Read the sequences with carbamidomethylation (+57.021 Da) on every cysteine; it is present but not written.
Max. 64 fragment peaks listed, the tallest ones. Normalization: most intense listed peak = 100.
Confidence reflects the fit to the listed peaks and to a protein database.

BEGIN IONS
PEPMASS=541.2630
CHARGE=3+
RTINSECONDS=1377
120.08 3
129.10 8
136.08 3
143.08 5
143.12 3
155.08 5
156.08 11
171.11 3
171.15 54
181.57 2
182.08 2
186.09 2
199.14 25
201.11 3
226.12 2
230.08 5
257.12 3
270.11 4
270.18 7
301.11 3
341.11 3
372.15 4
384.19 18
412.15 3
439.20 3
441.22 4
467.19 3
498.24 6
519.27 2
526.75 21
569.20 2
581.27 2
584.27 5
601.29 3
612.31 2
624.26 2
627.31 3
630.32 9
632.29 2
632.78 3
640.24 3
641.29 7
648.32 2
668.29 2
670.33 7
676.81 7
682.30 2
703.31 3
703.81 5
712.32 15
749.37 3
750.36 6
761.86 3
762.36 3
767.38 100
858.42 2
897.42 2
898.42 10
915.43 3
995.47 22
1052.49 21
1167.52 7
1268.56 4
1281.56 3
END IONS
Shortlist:
  VVAANDGPMPQTREH: 0.99
Mods: none
Chemical formula: C67H108N22O23S
Error: -0.4 ppm
Bonds covered: 12 of 14
Source protein: Elongation factor Tu, mitochondrial (TUFM, P49411)
Peptide ends: one end was not made by the enzyme
Matched peaks: 143.08: int AA | 143.12: int VA-28 | 155.08: int GP | 156.08: y1 | 171.11: int VA | 171.15: a2 | 186.09: int AN | 199.14: b2 | 226.12: int PQ | 230.08: int ND | 257.12: int AAN | 270.11: int DGP | 270.18: b3 | 301.11: int AND | 372.15: int AAND | 384.19: y6^2 | 441.22: y3 | 498.24: y8^2 | 526.75: y9^2 | 584.27: y10^2 | 612.31: int PQTRE | 627.31: b7 | 632.29: y11-18^2 | 632.78: y11-17^2 | 641.29: y11^2 | 668.29: y12-17^2 | 670.33: y5 | 676.81: y12^2 | 703.31: y13-18^2 | 703.81: y13-17^2 | 712.32: y13^2 | 749.37: y6-18 | 750.36: y6-17 | 761.86: y14^2 | 762.36: y14^2 isotope | 767.38: y6 | 898.42: y7 | 995.47: y8 | 1052.49: y9 | 1167.52: y10 | 1281.56: y11

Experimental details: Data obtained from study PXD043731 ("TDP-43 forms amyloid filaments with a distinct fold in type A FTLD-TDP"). Material from Homo sapiens was analysed. Sarkosyl-insoluble, pronase-treated TDP-43 filaments dissolved in HFIP, reduced, alkylated, chymotrypsin-digested, STAGE-tip fractionated; nanoLC C18 (HSS T3) on Orbitrap Eclipse, DDA HCD MS2. Proteins were digested with chymotrypsin. Acquisition: HCD on Orbitrap Eclipse.